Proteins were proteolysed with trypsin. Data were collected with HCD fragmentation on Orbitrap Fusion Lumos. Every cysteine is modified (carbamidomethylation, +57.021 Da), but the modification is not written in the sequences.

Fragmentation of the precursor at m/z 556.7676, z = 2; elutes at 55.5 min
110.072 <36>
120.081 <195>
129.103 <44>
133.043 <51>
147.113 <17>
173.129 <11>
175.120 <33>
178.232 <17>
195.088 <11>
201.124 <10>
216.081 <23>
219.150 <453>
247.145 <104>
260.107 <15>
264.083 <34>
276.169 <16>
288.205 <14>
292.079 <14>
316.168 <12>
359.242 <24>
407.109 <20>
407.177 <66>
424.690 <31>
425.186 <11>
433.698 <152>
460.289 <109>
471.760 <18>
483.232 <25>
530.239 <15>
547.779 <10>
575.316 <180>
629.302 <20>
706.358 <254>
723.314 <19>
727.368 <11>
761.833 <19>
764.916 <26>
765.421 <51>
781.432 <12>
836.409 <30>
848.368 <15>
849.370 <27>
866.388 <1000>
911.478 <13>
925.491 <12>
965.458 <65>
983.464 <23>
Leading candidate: FVCMDTALR
Estimated probability: 99%
Other contenders: -
PTMs: only the fixed ones
Theoretical neutral mass: 1111.5154 Da
Precursor mass error: +4.7 ppm
Share of listed intensity explained: 85%
Neutral mass: 1111.521 Da
Order not shown by the fragments: none
What each peak is:
110.072 <36> [n/a]
120.081 <195> [imm F]
129.103 <44> [n/a]
133.043 <51> [imm C(cam)]
147.113 <17> [n/a]
173.129 <11> [n/a]
175.120 <33> [y1]
178.232 <17> [n/a]
195.088 <11> [n/a]
201.124 <10> [n/a]
216.081 <23> [n/a]
219.150 <453> [a2]
247.145 <104> [b2]
260.107 <15> [VC internal]
264.083 <34> [CM-CO internal]
276.169 <16> [n/a]
288.205 <14> [y2]
292.079 <14> [CM internal]
316.168 <12> [n/a]
359.242 <24> [y3]
407.109 <20> [CMD internal]
407.177 <66> [b3]
424.690 <31> [y7-H2O++]
425.186 <11> [y7-NH3++]
433.698 <152> [y7++]
460.289 <109> [y4]
471.760 <18> [n/a]
483.232 <25> [y8++]
530.239 <15> [n/a]
547.779 <10> [n/a]
575.316 <180> [y5]
629.302 <20> [n/a]
706.358 <254> [y6]
723.314 <19> [n/a]
727.368 <11> [n/a]
761.833 <19> [n/a]
764.916 <26> [n/a]
765.421 <51> [n/a]
781.432 <12> [n/a]
836.409 <30> [n/a]
848.368 <15> [n/a]
849.370 <27> [y7-NH3]
866.388 <1000> [y7]
911.478 <13> [n/a]
925.491 <12> [n/a]
965.458 <65> [y8]
983.464 <23> [n/a]